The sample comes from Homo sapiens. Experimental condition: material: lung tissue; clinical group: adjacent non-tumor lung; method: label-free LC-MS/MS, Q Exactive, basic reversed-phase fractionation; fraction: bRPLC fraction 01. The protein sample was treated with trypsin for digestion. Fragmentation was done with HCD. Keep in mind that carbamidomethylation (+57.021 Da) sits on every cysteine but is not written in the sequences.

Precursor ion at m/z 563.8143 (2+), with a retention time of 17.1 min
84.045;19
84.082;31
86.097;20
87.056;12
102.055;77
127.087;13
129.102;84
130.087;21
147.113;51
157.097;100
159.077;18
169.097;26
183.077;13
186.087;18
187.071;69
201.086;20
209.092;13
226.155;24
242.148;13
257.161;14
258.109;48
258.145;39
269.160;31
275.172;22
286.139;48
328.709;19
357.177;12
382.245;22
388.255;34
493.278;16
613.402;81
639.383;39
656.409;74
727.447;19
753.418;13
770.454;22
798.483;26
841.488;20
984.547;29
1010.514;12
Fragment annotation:
147.11 y1 +K
275.17 y2 +Q
388.26 y3 +L
656.41 y5 +PK(carb)
328.71 y5++
770.45 y6 +N
841.49 y7 +A
157.10 b2 +VG
286.14 b3 +E
357.18 b4 +A
130.09 y1-NH3
257.16 y2-H2O
639.38 y5-NH3
753.42 y6-NH3
129.10 a2
258.15 a3
159.08 int. GE-CO
183.08 int. EA-H2O
186.09 int. AN
187.07 int. GE
201.09 int. EA
242.15 int. LQ
258.11 int. GEA
269.16 int. PK(carb)
382.25 int. PK(carb)L
84.05 immonium E-H2O
84.08 immonium K-NH3
86.10 immonium L/I
87.06 immonium N
102.06 immonium E
Proposed peptide: VGEANPK(carb)LQK - 95%
Intensity explained: 80%
Protein: Carbonic anhydrase 1 (CA1, P00915)
Location: 151-160
Taxon: Homo sapiens
Neutral mass: 1125.614 Da
Order not fixed by the main ion series: V1-G2, P6-K7